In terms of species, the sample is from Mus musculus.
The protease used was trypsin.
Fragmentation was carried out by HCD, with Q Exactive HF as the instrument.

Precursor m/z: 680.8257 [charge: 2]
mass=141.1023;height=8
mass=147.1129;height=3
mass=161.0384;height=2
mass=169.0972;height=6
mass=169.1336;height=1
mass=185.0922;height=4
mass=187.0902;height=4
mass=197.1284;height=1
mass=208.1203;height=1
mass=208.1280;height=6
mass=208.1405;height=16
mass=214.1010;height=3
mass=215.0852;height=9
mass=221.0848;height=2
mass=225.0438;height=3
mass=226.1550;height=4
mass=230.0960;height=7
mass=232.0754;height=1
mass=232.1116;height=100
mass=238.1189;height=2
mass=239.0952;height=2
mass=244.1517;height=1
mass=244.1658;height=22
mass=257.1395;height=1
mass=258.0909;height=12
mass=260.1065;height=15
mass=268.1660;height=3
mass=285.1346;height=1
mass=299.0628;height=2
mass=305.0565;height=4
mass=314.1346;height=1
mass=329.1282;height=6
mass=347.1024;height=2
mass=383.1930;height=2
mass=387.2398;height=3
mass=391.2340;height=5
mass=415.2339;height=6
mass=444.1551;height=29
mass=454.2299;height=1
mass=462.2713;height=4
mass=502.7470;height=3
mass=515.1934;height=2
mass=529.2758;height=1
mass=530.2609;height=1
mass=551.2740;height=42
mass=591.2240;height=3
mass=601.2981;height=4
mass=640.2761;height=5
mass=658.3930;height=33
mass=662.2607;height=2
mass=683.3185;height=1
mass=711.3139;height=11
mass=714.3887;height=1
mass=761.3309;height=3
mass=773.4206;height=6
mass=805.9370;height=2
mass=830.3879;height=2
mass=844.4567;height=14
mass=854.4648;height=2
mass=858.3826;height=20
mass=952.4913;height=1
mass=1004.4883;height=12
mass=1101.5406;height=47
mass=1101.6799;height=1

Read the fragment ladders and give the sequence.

The uncharged mass of the precursor at m/z 680.8257 (2+) is 1359.637 Da.

Reading from the C-terminal end, the y series starts at water plus a proton (19.018):
y1 147.1129: +128.0951 = K
y2 244.1658: +97.0529 = P
y3 391.2340: +147.0682 = F
y4 462.2713: +71.0373 = A
y6 658.3930: +196.1217 = a gap that fits P + V (order open)
y7 773.4206: +115.0276 = D
y8 844.4567: +71.0361 = A
y9 1004.4883: +160.0316 = C(+57.02)
y10 1101.5406: +97.0523 = P
Subtract the last y ion from the whole peptide (MH+): 259.10 = a gap that fits C(+57.02) + V, or M + Q (order open)

Putting the steps together: [gap 259.10]PC(cam)AD[gap 196.1217]AFPK. This is not a full sequence.

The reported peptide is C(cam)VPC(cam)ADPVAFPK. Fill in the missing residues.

The gap of 259.10 is C(cam)V, calculated 259.099.
The gap of 196.1217 is PV, calculated 196.121.
Calculated mass 1359.632 Da; observed 1359.637 Da.

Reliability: near certain, 99%
Marked peaks: y1 147.1129 | int VP-CO 169.1336 | int VP 197.1284 | y2-H2O 226.1550 | int PC(cam)-CO 230.0960 | int C(cam)A 232.0754 | a2 232.1116 | y2 244.1658 | int PC(cam) 258.0909 | b2 260.1065 | int PVA 268.1660 | int PC(cam)A 329.1282 | int C(cam)AD 347.1024 | int ADPV 383.1930 | y3 391.2340 | int PVAF 415.2339 | int PC(cam)AD 444.1551 | y4 462.2713 | y9++ 502.7470 | y10++ 551.2740 | int PC(cam)ADPV 640.2761 | y6 658.3930 | y7 773.4206 | y8 844.4567 | y9 1004.4883 | y10 1101.5406